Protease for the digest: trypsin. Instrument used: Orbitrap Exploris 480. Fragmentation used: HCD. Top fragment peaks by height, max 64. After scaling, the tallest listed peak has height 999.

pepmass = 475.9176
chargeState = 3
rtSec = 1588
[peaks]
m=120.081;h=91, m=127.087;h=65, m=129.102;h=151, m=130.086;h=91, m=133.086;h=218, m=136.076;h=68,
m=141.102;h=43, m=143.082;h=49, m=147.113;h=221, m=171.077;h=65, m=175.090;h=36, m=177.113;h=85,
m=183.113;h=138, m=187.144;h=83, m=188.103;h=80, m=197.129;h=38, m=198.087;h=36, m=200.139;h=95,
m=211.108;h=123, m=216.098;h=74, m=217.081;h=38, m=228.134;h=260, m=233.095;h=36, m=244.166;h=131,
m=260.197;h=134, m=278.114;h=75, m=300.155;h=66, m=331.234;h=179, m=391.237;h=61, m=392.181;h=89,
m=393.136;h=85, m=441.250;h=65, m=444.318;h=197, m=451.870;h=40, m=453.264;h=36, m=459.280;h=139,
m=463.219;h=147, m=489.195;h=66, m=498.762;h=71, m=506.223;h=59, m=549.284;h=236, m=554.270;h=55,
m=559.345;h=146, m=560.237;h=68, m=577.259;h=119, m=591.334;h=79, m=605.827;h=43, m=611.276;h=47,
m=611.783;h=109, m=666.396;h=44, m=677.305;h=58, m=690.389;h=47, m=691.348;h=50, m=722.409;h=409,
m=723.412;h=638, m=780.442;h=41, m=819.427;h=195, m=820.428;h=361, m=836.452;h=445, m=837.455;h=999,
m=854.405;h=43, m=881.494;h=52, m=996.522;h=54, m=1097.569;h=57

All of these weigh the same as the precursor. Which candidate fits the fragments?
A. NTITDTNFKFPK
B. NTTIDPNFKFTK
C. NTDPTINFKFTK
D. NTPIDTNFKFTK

Selected: A, NTITDTNFKFPK. Tally of matched b and y ions: 13 for A, 7 for B, 3 for C and 3 for D.

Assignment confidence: confident
What each peak is:
120.08,immonium F
129.10,y1-H2O
130.09,y1-NH3
147.11,y1
188.10,a2
198.09,b2-H2O
216.10,b2
244.17,y2
391.24,y3
441.25,y7^2
498.76,y8^2
549.28,y9^2
605.83,y10^2
666.40,y5
780.44,y6
881.49,y7
996.52,y8
1097.57,y9
Probably co-isolated: INYDIAIK, 2+, precursor 475.27. Ions: b2 228.13, y2 260.20, y3 331.23, y4 444.32, b4 506.22, y5 559.35, y6 722.41, y7 836.45